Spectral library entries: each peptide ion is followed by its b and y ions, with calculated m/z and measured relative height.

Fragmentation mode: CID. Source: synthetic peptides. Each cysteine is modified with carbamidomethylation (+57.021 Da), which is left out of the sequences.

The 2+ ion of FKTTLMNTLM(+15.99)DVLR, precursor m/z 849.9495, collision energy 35
276.171=177 b(2)+
288.203=35 y(2)+
377.218=79 b(3)+
387.271=218 y(3)+
478.266=66 b(4)+
489.258=10 y(8)++
502.298=165 y(4)+
525.786=11 b(9)++
554.778=13 y(9)++
591.350=244 b(5)+
599.304=10 b(10)++
611.320=21 y(10)++
649.334=184 y(5)+
661.844=25 y(11)++
706.352=34 b(12)++
712.368=34 y(12)++
722.391=337 b(6)+
762.418=230 y(6)+
776.415=170 y(13)++
836.433=103 b(7)+
863.466=202 y(7)+
937.481=99 b(8)+
977.508=716 y(8)+
1050.565=120 b(9)+
1108.549=999 y(9)+
1197.601=92 b(10)+
1221.633=245 y(10)+
1312.628=143 b(11)+
1322.681=340 y(11)+
1411.696=64 b(12)+
1423.728=554 y(12)+
1524.780=100 b(13)+

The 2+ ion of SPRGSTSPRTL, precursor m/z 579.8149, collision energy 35
185.092=21 b(2)+
233.150=64 y(2)+
243.127=2 b(5)++
287.171=1 y(5)++
337.167=11 b(7)++
341.193=144 b(3)+
381.211=29 y(7)++
385.693=14 b(8)++
389.251=16 y(3)+
398.215=17 b(4)+
409.722=10 y(8)++
463.744=999 b(9)++
485.247=94 b(5)+
486.303=228 y(4)+
487.773=558 y(9)++
514.268=538 b(10)++
536.299=147 y(10)++
573.336=114 y(5)+
586.294=58 b(6)+
673.326=478 b(7)+
674.383=199 y(6)+
761.415=101 y(7)+
770.379=13 b(8)+
818.437=781 y(8)+
926.480=3 b(9)+
974.538=7 y(9)+
1027.528=6 b(10)+

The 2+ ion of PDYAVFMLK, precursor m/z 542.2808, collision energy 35
213.087=356 b(2)+
260.197=93 y(2)+
319.191=6 y(5)++
376.150=140 b(3)+
391.237=89 y(3)+
436.241=346 y(7)++
447.187=140 b(4)+
538.306=43 y(4)+
546.256=6 b(5)+
637.374=333 y(5)+
693.324=69 b(6)+
708.411=348 y(6)+
824.365=88 b(7)+
871.475=999 y(7)+
937.449=108 b(8)+
986.502=285 y(8)+

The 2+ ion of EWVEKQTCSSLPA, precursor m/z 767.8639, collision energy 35
300.192=21 y(3)+
316.129=13 b(2)+
387.224=9 y(4)+
415.198=12 b(3)+
451.224=12 b(7)++
474.256=24 y(5)+
496.247=12 y(9)++
531.240=9 b(8)++
544.240=34 b(4)+
574.756=20 b(9)++
610.303=34 y(11)++
618.272=50 b(10)++
634.286=63 y(6)+
672.335=56 b(5)+
674.814=189 b(11)++
703.343=48 y(12)++
723.340=69 b(12)++
735.334=84 y(7)+
800.394=30 b(6)+
863.393=17 y(8)+
901.441=58 b(7)+
991.488=44 y(9)+
1061.472=49 b(8)+
1120.530=38 y(10)+
1148.504=33 b(9)+
1219.599=17 y(11)+
1235.536=60 b(10)+
1348.620=999 b(11)+

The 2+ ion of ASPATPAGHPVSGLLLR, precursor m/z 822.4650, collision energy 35
256.129=7 b(3)+
288.203=50 y(2)+
327.166=50 b(4)+
401.287=88 y(3)+
428.214=168 b(5)+
444.222=11 b(10)++
493.756=13 b(11)++
496.306=42 y(9)++
514.371=49 y(4)+
524.817=28 y(10)++
525.267=113 b(6)+
537.272=23 b(12)++
560.335=43 y(11)++
571.393=154 y(5)+
596.304=57 b(7)+
608.862=414 y(12)++
622.325=109 b(14)++
653.325=116 b(8)+
658.425=162 y(6)+
694.904=77 y(14)++
735.409=423 b(16)++
757.493=116 y(7)+
790.384=477 b(9)+
854.546=999 y(8)+
887.437=38 b(10)+
986.505=131 b(11)+
991.605=181 y(9)+
1048.626=194 y(10)+
1073.537=32 b(12)+
1119.663=62 y(11)+
1130.559=14 b(13)+
1216.716=862 y(12)+
1243.643=40 b(14)+
1317.764=44 y(13)+
1356.727=45 b(15)+
1388.801=19 y(14)+
1469.811=19 b(16)+
1485.854=8 y(15)+

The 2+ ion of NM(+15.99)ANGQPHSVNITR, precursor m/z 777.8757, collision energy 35
262.086=61 b(2)+
276.167=72 y(2)+
333.123=27 b(3)+
389.251=43 y(3)+
447.166=42 b(4)+
503.294=226 y(4)+
504.187=109 b(5)+
526.286=26 y(9)++
526.733=26 b(10)++
554.797=47 y(10)++
602.362=131 y(5)+
611.818=53 y(11)++
632.246=157 b(6)+
647.337=154 y(12)++
689.394=314 y(6)+
720.854=153 y(13)++
729.298=123 b(7)+
826.453=46 y(7)+
866.357=113 b(8)+
923.506=999 y(8)+
953.389=45 b(9)+
1051.564=98 y(9)+
1052.458=136 b(10)+
1108.586=148 y(10)+
1166.501=34 b(11)+
1222.629=64 y(11)+
1279.585=30 b(12)+
1293.666=145 y(12)+
1380.632=24 b(13)+

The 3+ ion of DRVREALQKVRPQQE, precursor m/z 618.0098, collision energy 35
186.106=6 b(3)++
264.156=86 b(4)++
272.135=104 b(2)+
276.119=173 y(2)+
328.677=265 b(5)++
329.169=41 y(5)++
364.196=94 b(6)++
371.204=50 b(3)+
404.178=90 y(3)+
420.738=148 b(7)++
501.230=512 y(4)+
506.780=243 y(8)++
527.305=396 b(4)+
548.815=518 b(9)++
563.322=666 y(9)++
598.349=999 b(10)++
598.841=670 y(10)++
656.347=86 b(5)+
657.331=396 y(5)+
663.362=78 y(11)++
676.399=247 b(11)++
727.385=66 b(6)+
741.413=178 y(12)++
756.400=794 y(6)+
788.955=341 b(13)++
790.947=840 y(13)++
840.469=93 b(7)+
852.984=478 b(14)++
884.495=428 y(7)+
968.527=43 b(8)+
1012.553=130 y(8)+
1096.622=4 b(9)+
1125.637=55 y(9)+
1195.691=12 b(10)+
1196.675=115 y(10)+
1325.717=18 y(11)+
1351.792=11 b(11)+

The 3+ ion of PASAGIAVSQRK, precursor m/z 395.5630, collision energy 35
147.113=8 y(1)+
152.111=1 y(2)++
169.097=92 b(2)+
216.140=15 y(3)++
256.129=20 b(3)+
259.656=80 y(4)++
303.214=18 y(2)+
309.190=148 y(5)++
327.166=15 b(4)+
344.709=111 y(6)++
384.188=91 b(5)+
401.251=7 y(7)++
429.761=90 y(8)++
431.272=52 y(3)+
465.280=125 y(9)++
497.272=115 b(6)+
508.796=972 y(10)++
518.305=310 y(4)+
519.788=61 b(11)++
544.315=999 y(11)++
568.309=152 b(7)+
617.373=117 y(5)+
667.377=17 b(8)+
688.410=73 y(6)+
754.409=2 b(9)+
801.494=2 y(7)+
858.516=3 y(8)+
882.468=1 b(10)+

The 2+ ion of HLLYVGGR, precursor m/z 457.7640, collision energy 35
175.119=5 y(1)+
232.140=3 y(2)+
251.150=490 b(2)+
264.152=1 b(4)++
276.150=1 y(5)++
289.162=43 y(3)+
313.687=1 b(5)++
342.197=2 b(6)++
364.234=76 b(3)+
388.230=70 y(4)+
389.235=14 y(7)++
527.298=37 b(4)+
551.294=267 y(5)+
626.366=29 b(5)+
664.378=999 y(6)+
683.388=8 b(6)+
740.409=5 b(7)+
777.462=204 y(7)+

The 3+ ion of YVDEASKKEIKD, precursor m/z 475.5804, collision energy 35
134.045=1 y(1)+
262.140=9 y(2)+
263.139=98 b(2)+
316.684=6 y(5)++
375.224=25 y(3)+
378.166=13 b(3)+
380.732=4 y(6)++
397.190=1 b(7)++
424.248=19 y(7)++
459.766=56 y(8)++
461.237=32 b(8)++
504.266=9 y(4)+
507.209=13 b(4)+
524.288=84 y(9)++
525.759=29 b(9)++
578.246=3 b(5)+
581.801=999 y(10)++
582.301=581 b(10)++
631.335=166 y(11)++
632.361=147 y(5)+
646.348=68 b(11)++
665.278=3 b(6)+
760.456=2 y(6)+
793.373=2 b(7)+
847.488=3 y(7)+
918.525=2 y(8)+
921.468=2 b(8)+
1047.568=1 y(9)+
1050.510=1 b(9)+
1163.594=1 b(10)+

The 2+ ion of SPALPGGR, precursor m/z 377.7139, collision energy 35
175.119=3 y(1)+
185.092=93 b(2)+
193.611=54 y(4)++
232.140=2 y(2)+
250.153=2 y(5)++
256.129=179 b(3)+
285.672=9 y(6)++
289.162=21 y(3)+
334.198=149 y(7)++
369.213=606 b(4)+
386.215=999 y(4)+
466.266=10 b(5)+
499.299=127 y(5)+
523.287=1 b(6)+
570.336=208 y(6)+
580.309=1 b(7)+
667.389=3 y(7)+

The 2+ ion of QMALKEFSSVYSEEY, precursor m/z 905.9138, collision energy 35
260.106=11 b(2)+
311.124=104 y(2)+
331.143=79 b(3)+
440.166=104 y(3)+
444.228=86 b(4)+
468.236=8 b(8)++
527.198=330 y(4)+
561.287=32 b(10)++
572.323=77 b(5)+
642.818=72 b(11)++
684.304=165 y(11)++
686.334=102 b(12)++
690.262=988 y(5)+
701.365=91 b(6)+
740.846=39 y(12)++
750.856=121 b(13)++
776.364=77 y(13)++
789.330=371 y(6)+
815.377=999 b(14)++
848.433=404 b(7)+
876.362=264 y(7)+
935.466=226 b(8)+
963.394=289 y(8)+
1022.498=174 b(9)+
1110.463=138 y(9)+
1121.566=848 b(10)+
1239.505=100 y(10)+
1284.629=603 b(11)+
1367.600=180 y(11)+
1371.661=152 b(12)+
1480.684=93 y(12)+
1500.704=177 b(13)+
1551.721=100 y(13)+
1629.746=3 b(14)+

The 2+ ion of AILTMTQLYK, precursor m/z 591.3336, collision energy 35
185.128=180 b(2)+
298.213=202 b(3)+
310.176=301 y(2)+
392.207=15 y(6)++
399.260=215 b(4)+
423.260=159 y(3)+
442.731=11 y(7)++
499.273=761 y(8)++
530.301=246 b(5)+
551.319=182 y(4)+
555.815=44 y(9)++
631.348=91 b(6)+
652.366=702 y(5)+
759.407=84 b(7)+
783.407=416 y(6)+
872.491=329 b(8)+
884.455=999 y(7)+
997.539=930 y(8)+
1035.554=351 b(9)+
1110.623=1 y(9)+

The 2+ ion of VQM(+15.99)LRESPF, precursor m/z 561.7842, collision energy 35
166.086=5 y(1)+
228.134=120 b(2)+
263.139=611 y(2)+
318.161=3 y(5)++
350.171=77 y(3)+
375.170=46 b(3)+
387.202=15 b(6)++
430.718=81 b(7)++
448.221=161 y(7)++
479.214=232 y(4)+
479.245=232 b(8)++
488.254=63 b(4)+
512.250=152 y(8)++
635.315=92 y(5)+
644.355=109 b(5)+
748.399=129 y(6)+
773.397=172 b(6)+
860.429=999 b(7)+
895.434=426 y(7)+
957.482=1 b(8)+
1023.493=6 y(8)+